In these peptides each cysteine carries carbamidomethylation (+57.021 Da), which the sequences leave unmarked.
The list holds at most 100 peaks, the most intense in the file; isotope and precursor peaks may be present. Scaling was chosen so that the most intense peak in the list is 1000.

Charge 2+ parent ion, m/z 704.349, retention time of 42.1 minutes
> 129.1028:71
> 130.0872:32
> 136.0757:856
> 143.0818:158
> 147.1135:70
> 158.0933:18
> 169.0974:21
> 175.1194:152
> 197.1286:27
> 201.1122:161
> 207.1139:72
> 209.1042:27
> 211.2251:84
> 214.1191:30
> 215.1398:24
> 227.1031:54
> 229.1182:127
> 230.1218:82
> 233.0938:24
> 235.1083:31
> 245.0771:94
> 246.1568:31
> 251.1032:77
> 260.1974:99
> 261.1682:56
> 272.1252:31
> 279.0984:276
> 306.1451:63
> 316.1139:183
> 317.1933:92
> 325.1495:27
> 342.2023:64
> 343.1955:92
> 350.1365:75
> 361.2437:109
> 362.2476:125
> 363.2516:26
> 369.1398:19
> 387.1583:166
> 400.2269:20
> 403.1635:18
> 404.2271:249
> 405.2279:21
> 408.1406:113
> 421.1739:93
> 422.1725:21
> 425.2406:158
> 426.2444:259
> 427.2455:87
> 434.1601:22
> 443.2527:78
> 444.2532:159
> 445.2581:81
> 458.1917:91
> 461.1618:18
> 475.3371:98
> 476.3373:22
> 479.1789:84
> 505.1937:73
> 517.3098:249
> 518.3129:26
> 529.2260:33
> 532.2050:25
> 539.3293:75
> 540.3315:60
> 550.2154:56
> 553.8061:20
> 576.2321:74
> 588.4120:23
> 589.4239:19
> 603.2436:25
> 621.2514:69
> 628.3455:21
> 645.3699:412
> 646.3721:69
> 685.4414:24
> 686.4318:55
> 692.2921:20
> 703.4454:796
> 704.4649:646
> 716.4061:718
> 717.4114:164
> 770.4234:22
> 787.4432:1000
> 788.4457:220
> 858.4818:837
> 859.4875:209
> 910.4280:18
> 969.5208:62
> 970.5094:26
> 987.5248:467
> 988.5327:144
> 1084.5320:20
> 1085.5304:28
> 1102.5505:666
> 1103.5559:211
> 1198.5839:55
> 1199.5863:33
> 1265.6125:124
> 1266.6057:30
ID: AAYDEAAAQLSAAR
Match confidence: 0.99
PTMs: none | Elemental formula: C59H94N18O22 | Share of listed intensity explained: 65% | Bond coverage: 12 of 13 | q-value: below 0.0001 | Observed mass: 1406.683 Da | Residues whose order the peaks leave open: none
Peaks accounted for: y1 = 175.12 | y2 = 246.16 | y3 = 317.19 | y4 = 404.23 | y5 = 517.31 | y6 = 645.37 | y7 = 716.41 | y8 = 787.44 | y9 = 858.48 | y10 = 987.52 | y11 = 1102.55 | y12 = 1265.61 | b2 = 143.08 | b3 = 306.15 | b4 = 421.17 | b5 = 550.22 | b6 = 621.25 | b7 = 692.29 | y1-NH3 = 158.09 | y6-NH3 = 628.35 | y8-NH3 = 770.42 | y10-H2O = 969.52 | y11-H2O = 1084.53 | y11-NH3 = 1085.53 | b4-H2O = 403.16 | b5-H2O = 532.21 | b6-H2O = 603.24 | int. AY-CO = 207.11 | int. AAA = 214.12 | int. AY = 235.11 | int. DE = 245.08 | int. YD-CO = 251.10 | int. EAA = 272.13 | int. YD = 279.10 | int. DEA = 316.11 | int. LSAA = 343.20 | int. AYD = 350.14 | int. YDE = 408.14 | int. AYDE = 479.18 | imm. Y = 136.08 | y4 iso1 = 405.23 | y5 iso1 = 518.31 | y6 iso1 = 646.37 | y7 iso1 = 717.41 | y8 iso1 = 788.45 | y9 iso1 = 859.49 | y10 iso1 = 988.53 | y11 iso1 = 1103.56 | y12 iso1 = 1266.61

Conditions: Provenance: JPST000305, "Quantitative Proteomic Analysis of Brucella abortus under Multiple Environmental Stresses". Sample source (organism): Brucella abortus. Experimental condition: strain: 104-M; material: cells. Digestion: trypsin. What were the spectra measured on? Q Exactive.